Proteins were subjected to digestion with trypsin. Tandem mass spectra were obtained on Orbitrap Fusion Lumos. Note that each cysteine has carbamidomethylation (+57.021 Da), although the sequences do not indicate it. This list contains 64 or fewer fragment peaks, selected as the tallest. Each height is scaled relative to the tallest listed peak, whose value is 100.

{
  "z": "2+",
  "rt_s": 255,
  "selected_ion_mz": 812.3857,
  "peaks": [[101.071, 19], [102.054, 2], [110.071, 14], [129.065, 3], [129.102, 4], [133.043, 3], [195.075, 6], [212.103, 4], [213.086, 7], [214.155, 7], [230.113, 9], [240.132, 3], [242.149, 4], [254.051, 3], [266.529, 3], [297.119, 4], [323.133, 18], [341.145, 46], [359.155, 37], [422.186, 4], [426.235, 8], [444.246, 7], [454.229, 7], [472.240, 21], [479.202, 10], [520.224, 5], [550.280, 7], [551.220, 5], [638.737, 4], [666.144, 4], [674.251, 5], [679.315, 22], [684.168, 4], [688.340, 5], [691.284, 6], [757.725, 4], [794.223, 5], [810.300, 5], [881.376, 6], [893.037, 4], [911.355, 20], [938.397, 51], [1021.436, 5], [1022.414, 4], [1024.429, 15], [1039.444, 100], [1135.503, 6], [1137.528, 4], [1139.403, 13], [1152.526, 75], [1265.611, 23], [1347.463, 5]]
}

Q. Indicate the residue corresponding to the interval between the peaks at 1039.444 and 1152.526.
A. A gap of 113.082 fits leucine or isoleucine (L/I), residue mass 113.084.

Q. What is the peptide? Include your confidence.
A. ETQIITGSDESCRK
Confidence in the match: very strong

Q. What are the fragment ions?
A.
mz,ion
550.280,y(4)
679.315,y(5)
881.376,y(7)
938.397,y(8)
1039.444,y(9)
520.224,y(9)²⁺
1152.526,y(10)
1265.611,y(11)
359.155,b(3)
472.240,b(4)
129.102,y(1)-H2O
1021.436,y(9)-H2O
1022.414,y(9)-NH3
1135.503,y(10)-NH3
688.340,y(12)-H2O²⁺
213.086,b(2)-H2O
341.145,b(3)-H2O
454.229,b(4)-H2O
102.054,a(1)
444.246,a(4)
212.103,internal TQ-H2O
214.155,internal QI-CO
230.113,internal TQ
242.149,internal QI
101.071,immonium Q
133.043,immonium C(cam)

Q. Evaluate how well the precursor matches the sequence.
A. Calculation gives m/z 812.3858, hence an error of -0.1 ppm.

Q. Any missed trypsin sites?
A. 1; cleavage was missed after R13.